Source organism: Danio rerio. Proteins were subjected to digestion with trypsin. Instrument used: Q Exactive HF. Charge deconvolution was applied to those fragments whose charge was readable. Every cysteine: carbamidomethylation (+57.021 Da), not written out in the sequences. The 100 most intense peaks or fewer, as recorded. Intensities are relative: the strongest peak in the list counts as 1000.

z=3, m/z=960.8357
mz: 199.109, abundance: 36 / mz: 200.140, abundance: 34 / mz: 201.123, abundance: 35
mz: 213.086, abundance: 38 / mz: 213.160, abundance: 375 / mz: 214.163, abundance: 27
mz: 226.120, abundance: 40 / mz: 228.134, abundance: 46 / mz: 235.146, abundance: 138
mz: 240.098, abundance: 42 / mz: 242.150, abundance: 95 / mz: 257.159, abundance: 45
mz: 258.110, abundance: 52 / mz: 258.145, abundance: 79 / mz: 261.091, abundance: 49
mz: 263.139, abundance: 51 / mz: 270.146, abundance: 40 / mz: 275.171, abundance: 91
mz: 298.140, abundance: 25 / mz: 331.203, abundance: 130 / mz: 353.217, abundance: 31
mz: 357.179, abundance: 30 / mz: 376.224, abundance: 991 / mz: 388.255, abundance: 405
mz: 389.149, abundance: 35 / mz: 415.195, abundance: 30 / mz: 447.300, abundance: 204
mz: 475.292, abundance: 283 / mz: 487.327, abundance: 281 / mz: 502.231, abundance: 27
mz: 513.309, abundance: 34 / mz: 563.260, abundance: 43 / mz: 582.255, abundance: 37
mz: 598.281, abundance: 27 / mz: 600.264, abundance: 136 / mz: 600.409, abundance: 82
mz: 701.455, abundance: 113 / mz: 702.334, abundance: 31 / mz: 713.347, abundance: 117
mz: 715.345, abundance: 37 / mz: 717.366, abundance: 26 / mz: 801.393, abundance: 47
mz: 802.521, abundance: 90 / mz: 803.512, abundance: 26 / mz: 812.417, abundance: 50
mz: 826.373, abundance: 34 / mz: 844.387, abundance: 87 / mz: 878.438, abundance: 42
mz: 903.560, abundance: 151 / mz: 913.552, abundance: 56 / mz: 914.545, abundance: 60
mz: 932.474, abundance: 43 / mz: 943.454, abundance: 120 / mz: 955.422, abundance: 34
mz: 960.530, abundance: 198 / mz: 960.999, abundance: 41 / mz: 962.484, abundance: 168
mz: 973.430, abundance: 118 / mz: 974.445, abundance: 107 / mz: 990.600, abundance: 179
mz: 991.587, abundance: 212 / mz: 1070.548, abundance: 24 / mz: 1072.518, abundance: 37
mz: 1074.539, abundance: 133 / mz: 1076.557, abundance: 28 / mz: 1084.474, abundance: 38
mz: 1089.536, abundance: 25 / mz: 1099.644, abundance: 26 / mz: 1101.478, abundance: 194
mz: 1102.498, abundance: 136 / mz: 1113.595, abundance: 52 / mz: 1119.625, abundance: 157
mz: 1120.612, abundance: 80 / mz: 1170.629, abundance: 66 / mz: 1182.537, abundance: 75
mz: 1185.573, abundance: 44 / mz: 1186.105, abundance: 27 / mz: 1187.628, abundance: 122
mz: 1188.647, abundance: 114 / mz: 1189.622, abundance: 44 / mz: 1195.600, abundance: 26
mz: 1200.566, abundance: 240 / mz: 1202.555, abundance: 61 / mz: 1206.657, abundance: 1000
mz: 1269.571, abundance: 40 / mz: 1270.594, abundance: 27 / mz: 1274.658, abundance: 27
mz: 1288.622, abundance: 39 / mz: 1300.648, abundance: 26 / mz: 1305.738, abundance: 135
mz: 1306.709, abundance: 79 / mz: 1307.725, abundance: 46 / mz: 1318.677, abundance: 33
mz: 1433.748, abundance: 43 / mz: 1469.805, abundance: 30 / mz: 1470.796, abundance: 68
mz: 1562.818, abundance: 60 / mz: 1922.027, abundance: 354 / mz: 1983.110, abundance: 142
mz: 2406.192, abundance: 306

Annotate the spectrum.
275.171  y2
388.255  y3
487.327  y4
600.409  y5
701.455  y6
903.560  y8
990.600  y9
1119.625  y10
1206.657  y11
1305.738  y12
1562.818  y14
2406.192  y23
213.160  b2
376.224  b3
475.292  b4
1074.539  b11
1187.628  b12
1318.677  b13
257.159  y2-H2O
258.145  y2-NH3
1188.647  y11-H2O
1189.622  y11-NH3
1300.648  b13-H2O
447.300  a4
199.109  internal-PT
200.140  internal-QV-CO
228.134  internal-QV
235.146  internal-YV-CO
240.098  internal-EQ-H2O
242.150  internal-LQ
258.110  internal-EQ
261.091  internal-ME
263.139  internal-YV
357.179  internal-EQV
389.149  internal-MEQ
502.231  internal-LMEQ
214.163  b2 iso1

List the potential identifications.
VIYVPTGGGTELMEQVSESTTTLVLQK
ID confidence: secure, 99%

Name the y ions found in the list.
y2, y3, y4, y5, y6, y8, y9, y10, y11, y12, y14 and y23.

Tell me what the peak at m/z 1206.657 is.
Ion y11 is the peak at m/z 1206.657: the last 11 residues (SESTTTLVLQK), charge 1+.

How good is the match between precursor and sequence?
The expected m/z is 960.8352, making the error +0.5 ppm.

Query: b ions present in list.
b2, b3, b4, b11, b12 and b13.